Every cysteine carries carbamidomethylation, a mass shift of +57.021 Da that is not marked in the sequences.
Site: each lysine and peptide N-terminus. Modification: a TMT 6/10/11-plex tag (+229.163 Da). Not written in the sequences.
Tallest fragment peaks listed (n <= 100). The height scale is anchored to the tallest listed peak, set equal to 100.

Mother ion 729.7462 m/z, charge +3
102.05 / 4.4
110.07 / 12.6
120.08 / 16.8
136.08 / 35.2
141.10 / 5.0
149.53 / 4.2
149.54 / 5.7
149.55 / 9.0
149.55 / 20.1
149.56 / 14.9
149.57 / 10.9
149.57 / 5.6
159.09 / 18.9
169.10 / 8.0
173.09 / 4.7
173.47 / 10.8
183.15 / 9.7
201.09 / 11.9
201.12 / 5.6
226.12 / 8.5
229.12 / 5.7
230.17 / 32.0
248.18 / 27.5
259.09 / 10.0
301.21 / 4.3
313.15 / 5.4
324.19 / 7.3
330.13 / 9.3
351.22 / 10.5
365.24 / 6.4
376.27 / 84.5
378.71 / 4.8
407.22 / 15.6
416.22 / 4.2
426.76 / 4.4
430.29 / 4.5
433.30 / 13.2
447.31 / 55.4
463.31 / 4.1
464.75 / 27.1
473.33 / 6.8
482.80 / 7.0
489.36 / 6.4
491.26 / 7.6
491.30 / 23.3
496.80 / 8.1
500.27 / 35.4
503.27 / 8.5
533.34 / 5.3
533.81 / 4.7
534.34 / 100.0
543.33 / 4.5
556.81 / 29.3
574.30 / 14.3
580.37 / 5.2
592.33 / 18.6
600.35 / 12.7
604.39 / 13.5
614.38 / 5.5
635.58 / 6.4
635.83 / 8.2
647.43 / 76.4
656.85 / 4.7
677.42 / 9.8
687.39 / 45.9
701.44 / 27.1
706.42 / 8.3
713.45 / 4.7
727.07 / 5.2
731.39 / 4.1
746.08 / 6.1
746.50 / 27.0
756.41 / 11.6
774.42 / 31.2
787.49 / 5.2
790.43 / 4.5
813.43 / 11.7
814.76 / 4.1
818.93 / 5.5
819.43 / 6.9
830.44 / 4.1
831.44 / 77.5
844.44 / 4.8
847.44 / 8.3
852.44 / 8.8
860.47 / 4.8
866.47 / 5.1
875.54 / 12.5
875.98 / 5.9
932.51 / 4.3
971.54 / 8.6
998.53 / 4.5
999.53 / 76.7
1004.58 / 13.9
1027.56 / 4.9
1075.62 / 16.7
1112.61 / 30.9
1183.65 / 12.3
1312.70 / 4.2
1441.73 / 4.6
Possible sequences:
1. ASDALSGPAIAEEVLSAK - 99%
Mods: only the fixed ones | Monoisotopic mass: 2186.2200 Da | Protein: Zn(2)-C6 fungal-type domain-containing protein (CTHT_0037920, G0S884) | Position in protein: 519-536 | Protein's organism: Chaetomium thermophilum | Stretches of unproven order: S2-D3, P8-A9
Fragment assignments:
102.05 immonium E
141.10 internal PA-CO
169.10 internal PA
173.09 internal AE-CO
201.09 internal AE
201.12 internal LS
226.12 internal GPA
229.12 internal EV
230.17 tag ion
259.09 internal EE
301.21 b1
313.15 internal SGPA
330.13 internal AEE
365.24 y5-NH3^2
376.27 y1
430.29 y2-NH3
447.31 y2
503.27 b3
534.34 y3
574.30 b4
647.43 y4
687.39 b5
746.50 y5
756.41 b6-H2O
774.42 b6
813.43 b7-H2O
831.44 b7
875.54 y6
971.54 a9
999.53 b9
1004.58 y7
1075.62 y8
1112.61 b10
1183.65 b11
1312.70 b12
1441.73 b13

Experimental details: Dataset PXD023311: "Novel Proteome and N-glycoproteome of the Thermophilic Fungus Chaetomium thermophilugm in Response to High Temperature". Sample organism: Thermochaetoides thermophila. Sample details: strain: CGMCC 3.17990; material: mycelium; medium: CCM medium; time: 3 days growth; temperature: 30, 50 and 55 °C mixed in one TMT set; fraction: 16. Enzyme: trypsin. How were the spectra acquired? On Q Exactive Plus, using HCD.